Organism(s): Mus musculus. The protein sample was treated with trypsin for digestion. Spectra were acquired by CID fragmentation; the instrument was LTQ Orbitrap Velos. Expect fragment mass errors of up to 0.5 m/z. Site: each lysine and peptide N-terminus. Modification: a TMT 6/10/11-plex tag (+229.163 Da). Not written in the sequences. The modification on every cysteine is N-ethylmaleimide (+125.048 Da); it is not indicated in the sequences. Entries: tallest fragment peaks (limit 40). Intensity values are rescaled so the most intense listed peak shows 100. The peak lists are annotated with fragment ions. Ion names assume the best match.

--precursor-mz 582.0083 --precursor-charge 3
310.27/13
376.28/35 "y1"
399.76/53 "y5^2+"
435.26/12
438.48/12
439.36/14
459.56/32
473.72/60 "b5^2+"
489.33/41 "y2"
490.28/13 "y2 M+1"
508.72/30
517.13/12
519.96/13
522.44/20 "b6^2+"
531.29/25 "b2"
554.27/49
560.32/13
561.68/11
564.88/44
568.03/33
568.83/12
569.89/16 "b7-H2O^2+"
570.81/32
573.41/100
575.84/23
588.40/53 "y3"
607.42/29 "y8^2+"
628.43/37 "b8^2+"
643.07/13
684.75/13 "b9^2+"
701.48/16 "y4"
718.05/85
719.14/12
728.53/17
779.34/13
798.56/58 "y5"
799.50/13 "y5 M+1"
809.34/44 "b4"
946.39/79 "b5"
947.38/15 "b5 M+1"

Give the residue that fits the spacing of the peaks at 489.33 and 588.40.
Spacing 99.07 -> valine (V), residue mass 99.07.

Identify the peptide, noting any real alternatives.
{"WDFMHPIVLK": "secure, 99%"}